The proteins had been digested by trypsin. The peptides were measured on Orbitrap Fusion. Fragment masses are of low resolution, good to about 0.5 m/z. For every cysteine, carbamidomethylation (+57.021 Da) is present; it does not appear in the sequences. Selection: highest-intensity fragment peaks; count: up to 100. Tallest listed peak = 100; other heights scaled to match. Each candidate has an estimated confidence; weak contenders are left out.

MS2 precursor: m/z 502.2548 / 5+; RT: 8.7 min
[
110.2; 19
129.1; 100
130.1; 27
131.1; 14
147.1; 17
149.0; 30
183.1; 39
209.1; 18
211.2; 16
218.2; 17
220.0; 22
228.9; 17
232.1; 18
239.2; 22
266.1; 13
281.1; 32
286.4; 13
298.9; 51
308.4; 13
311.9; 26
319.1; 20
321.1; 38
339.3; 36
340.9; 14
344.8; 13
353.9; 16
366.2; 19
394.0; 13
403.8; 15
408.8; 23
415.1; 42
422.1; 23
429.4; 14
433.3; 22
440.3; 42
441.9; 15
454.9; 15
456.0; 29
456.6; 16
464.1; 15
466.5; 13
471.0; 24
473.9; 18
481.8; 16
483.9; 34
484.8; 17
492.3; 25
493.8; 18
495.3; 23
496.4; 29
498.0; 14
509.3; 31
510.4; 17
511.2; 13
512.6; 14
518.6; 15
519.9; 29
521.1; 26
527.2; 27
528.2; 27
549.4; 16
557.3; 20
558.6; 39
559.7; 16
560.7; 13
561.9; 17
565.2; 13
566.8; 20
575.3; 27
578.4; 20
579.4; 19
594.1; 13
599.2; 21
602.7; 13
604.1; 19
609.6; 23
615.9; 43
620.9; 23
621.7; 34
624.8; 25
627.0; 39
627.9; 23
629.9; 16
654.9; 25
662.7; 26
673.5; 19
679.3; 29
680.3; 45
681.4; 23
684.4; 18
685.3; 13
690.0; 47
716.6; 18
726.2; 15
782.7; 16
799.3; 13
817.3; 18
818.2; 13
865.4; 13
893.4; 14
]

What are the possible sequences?
KPITSTGAHQQQDGQLHSHHTAK
Posterior probability: 0.99

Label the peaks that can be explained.
H immonium	110.2
y1-H2O	129.1
y1	147.1
y2	218.2
y3	319.1
b3-H2O	321.1
b3	339.3
b4	440.3
b14^3	483.9
b5-H2O	509.3
b5	527.2
b11^2 or y5-H2O	575.3
y11^2	615.9
y6	680.3
y6 iso1	681.4
y19^3	690.0
y7	817.3
b9	893.4

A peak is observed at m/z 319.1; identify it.
The peak at m/z 319.1 comes from y3, that is, the last 3 residues (TAK), charge 1+.

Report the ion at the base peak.
That's y1-H2O at m/z 129.1, in other words the last residue (K), charge 1+ after loss of water.

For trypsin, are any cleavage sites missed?
The peptide contains none.

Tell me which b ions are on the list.
b3, b4, b5, b9 and b14.